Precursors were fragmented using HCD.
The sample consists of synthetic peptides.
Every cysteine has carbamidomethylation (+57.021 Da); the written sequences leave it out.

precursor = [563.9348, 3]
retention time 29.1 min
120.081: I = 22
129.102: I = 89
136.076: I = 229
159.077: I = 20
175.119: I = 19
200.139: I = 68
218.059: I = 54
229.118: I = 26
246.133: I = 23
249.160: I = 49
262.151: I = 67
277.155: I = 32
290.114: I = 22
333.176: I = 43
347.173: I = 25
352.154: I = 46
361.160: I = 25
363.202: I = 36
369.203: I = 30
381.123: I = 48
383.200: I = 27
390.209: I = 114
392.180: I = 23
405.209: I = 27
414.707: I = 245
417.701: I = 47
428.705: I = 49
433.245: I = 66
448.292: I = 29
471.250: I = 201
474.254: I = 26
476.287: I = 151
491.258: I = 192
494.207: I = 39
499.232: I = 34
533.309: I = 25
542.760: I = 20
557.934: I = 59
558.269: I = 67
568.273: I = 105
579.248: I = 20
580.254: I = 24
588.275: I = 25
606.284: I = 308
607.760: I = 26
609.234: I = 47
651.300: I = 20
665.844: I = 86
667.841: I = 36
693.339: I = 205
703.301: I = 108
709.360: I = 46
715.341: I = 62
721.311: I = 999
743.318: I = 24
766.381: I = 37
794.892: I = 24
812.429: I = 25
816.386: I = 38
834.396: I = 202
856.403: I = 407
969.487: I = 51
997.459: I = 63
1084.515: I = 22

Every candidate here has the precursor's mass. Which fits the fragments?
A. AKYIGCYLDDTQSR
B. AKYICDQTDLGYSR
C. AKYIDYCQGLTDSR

Best fit: A
The counts of b and y ions that match are 25 for A, 6 for B and 6 for C.

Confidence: 99%
Interpreted peaks: y6 at 721.31; b7 at 856.40; y5 at 606.28; immonium Y at 136.08; b6 at 693.34; y7 at 834.40; y4 at 491.26; b4 at 476.29; y3 at 390.21; y6-H2O at 703.30; b2 at 200.14; y2 at 262.15; precursor-H2O^3 M+1 at 558.27; y8 at 997.46; precursor-H2O^3 at 557.93; internal GC at 218.06; b8 at 969.49; internal YI-CO at 249.16; b7^2 at 428.71; internal GCY at 381.12; y7^2 at 417.70; y6-H2O^2 at 352.15; internal YIGC at 494.21; y7-H2O at 816.39; b3 at 363.20; y8^2 at 499.23; internal YI at 277.16; a4 at 448.29; y10^2 at 607.76; internal LD at 229.12; b5 at 533.31; b6^2 at 347.17; y5-H2O at 588.28; y6^2 at 361.16; y4^2 at 246.13; internal YLD at 392.18; b9 at 1084.52; y9^2 at 579.25; b9^2 at 542.76; y1 at 175.12
Likely also present: TGNSPVKQYFYETR/3 at m/z 563.95, with b2 at 159.08; y3 at 405.21; y4 at 568.27; y5 at 715.34; b8 at 812.43